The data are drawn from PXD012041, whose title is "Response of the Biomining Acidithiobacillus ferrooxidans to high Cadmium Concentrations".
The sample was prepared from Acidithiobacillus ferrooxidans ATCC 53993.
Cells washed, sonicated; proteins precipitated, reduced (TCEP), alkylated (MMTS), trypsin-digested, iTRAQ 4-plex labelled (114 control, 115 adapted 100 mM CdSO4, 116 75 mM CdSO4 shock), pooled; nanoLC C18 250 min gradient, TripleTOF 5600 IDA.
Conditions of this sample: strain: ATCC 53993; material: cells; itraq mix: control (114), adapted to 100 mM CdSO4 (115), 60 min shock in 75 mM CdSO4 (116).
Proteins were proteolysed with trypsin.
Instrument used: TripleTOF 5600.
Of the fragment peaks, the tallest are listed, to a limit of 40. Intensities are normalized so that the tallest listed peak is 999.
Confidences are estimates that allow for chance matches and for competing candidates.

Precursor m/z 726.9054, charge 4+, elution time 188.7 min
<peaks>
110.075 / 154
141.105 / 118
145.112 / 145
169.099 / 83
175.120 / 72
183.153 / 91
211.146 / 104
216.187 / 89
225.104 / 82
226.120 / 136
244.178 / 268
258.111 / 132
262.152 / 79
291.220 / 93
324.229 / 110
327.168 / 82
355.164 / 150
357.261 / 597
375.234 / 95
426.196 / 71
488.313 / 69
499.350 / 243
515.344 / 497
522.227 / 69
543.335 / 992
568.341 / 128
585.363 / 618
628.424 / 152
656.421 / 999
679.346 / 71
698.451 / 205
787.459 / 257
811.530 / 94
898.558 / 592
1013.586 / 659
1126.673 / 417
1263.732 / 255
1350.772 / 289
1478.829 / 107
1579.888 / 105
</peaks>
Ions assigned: y(1) = 175.120, a(1) = 216.187, b(1) = 244.178, y(2) = 262.152, b(2) = 357.261, y(3) = 375.234, int. PAGEA = 426.196, y(4) = 488.313, a(3) = 515.344, b(3) = 543.335, y(5)-NH3 = 568.341, y(5) = 585.363, a(4) = 628.424, b(4) = 656.421, y(6) = 698.451, b(5) = 787.459, y(7) = 811.530, y(8) = 898.558, y(9) = 1013.586, y(10) = 1126.673, y(11) = 1263.732, y(12) = 1350.772, y(13) = 1478.829, y(14) = 1579.888
Peptide call: (itraq4)-VLWLMLPAGEATQSHIDSILPLLSR
Confidence in the match: 0.99
Mods: an iTRAQ 4-plex tag on the N-terminus; Chemical formula: C130[13C]3H218N33[15N]O36S; Monoisotopic mass: 2903.6065 Da; Precursor mass error: -4.8 ppm; Backbone bonds with an ion: 19 of 24; Protein's organism: Acidithiobacillus ferrooxidans; Neutral mass: 2903.592 Da; Residues the ladder does not order: L6-A11